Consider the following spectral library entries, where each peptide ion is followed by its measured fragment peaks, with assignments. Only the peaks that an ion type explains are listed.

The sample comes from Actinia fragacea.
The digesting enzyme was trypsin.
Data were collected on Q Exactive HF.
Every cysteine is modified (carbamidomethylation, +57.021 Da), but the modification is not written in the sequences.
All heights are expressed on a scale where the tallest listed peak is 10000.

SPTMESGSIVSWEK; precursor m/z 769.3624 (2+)
102.055 1758 = imm(E)
129.102 7197 = y1-H2O
130.086 2095 = y1-NH3
147.112 4519 = y1
157.097 8613 = a2
159.091 2639 = imm(W)
185.091 6860 = b2
199.107 3000 = internal PT
205.100 2180 = internal TM-CO
233.094 1832 = internal TM
258.144 3584 = a3
268.128 4861 = b3-H2O
276.154 2224 = y2
286.138 6182 = b3
399.166 1608 = b4-H2O
417.178 2034 = b4
462.232 3936 = y3
546.220 3174 = b5
549.264 10000 = y4
648.331 3435 = y5
905.468 4912 = y8
992.501 9497 = y9
1103.533 1665 = y10-H2O
1121.543 9609 = y10
1252.585 5312 = y11
1353.628 4749 = y12
Reliability: secure

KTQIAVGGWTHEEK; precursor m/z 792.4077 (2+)
101.071 1464 = imm(Q)
101.107 1063 = a1
110.071 1142 = imm(H)
129.102 7670 = y1-H2O
130.086 942 = y1-NH3
147.112 1946 = y1
212.139 1698 = b2-H2O
214.154 1381 = internal QI-CO
230.112 2929 = internal TQ
242.149 1115 = internal QI
258.143 1792 = y2-H2O
276.154 2103 = y2
343.196 1581 = internal TQI
358.207 1038 = b3
387.186 2378 = y3-H2O
405.196 1111 = y3
443.296 1788 = a4
471.291 1504 = b4
514.332 1213 = a5
542.253 1809 = y4
542.326 1440 = b5
590.310 929 = b11++
641.395 2069 = b6
643.302 2557 = y5
654.836 1776 = b12++
669.329 1281 = y12-NH3++
719.356 3165 = b13++
783.402 1073 = prec-H2O++
783.895 1440 = prec-NH3++
886.398 1562 = y7
943.422 9591 = y8
1113.527 10000 = y10
1226.609 3781 = y11
1308.660 977 = b12
1337.642 1159 = y12-NH3
1354.659 1067 = y12
1455.715 2190 = y13
Reliability: probable

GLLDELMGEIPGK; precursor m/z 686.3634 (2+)
102.055 197 = imm(E)
104.053 186 = imm(M)
129.102 483 = y1-H2O
130.086 289 = y1-NH3
143.117 2457 = a2
147.112 919 = y1
155.081 188 = internal PG
171.112 1903 = b2
201.123 381 = internal LD-CO
204.133 1082 = y2
211.143 149 = internal IP
215.138 200 = internal EL-CO
229.117 944 = internal LD
243.133 323 = internal EL
245.076 394 = internal DE
283.175 408 = y3-H2O
284.196 535 = b3
300.154 405 = internal GEI
301.186 10000 = y3
318.110 448 = internal MGE
340.148 146 = internal LDE-H2O
342.200 241 = internal LLD
358.159 1285 = internal LDE
399.221 330 = b4
414.269 1069 = y4
431.194 541 = internal ELMG
471.243 320 = internal LLDE
489.199 280 = internal DELM
500.268 264 = a5
510.254 332 = b5-H2O
528.267 451 = b5
600.332 1615 = y6
613.349 248 = a6
641.345 214 = b6
731.372 1855 = y7
844.456 1055 = y8
958.449 159 = b9
973.500 565 = y9
1088.525 1511 = y10
1201.603 211 = y11
Reliability: secure

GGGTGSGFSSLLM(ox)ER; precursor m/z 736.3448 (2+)
115.050 839 = b2
120.080 1617 = imm(F)
131.081 1578 = internal GT-CO
159.076 1693 = internal GT
172.071 1239 = b3
175.118 2434 = y1
198.087 1268 = internal GGT-H2O
216.097 3816 = internal GGT
245.124 1290 = a4
255.107 1885 = b4-H2O
273.118 2076 = b4
304.160 1388 = y2
312.129 2474 = b5-H2O
387.197 986 = y3-CH4SO
399.161 2642 = b6-H2O
451.194 2971 = y3
456.182 1649 = b7-H2O
500.280 1262 = y4-CH4SO
564.279 2751 = y4
603.249 1715 = b8-H2O
613.365 1064 = y5-CH4SO
677.367 1724 = y5
700.395 1948 = y6-CH4SO
764.393 4434 = y6
787.427 5225 = y7-CH4SO
851.425 10000 = y7
934.496 2197 = y8-CH4SO
991.516 5757 = y9-CH4SO
998.494 3635 = y8
1055.515 6499 = y9
1078.549 3687 = y10-CH4SO
1135.567 3811 = y11-CH4SO
1142.544 3853 = y10
1199.565 4363 = y11
Reliability: secure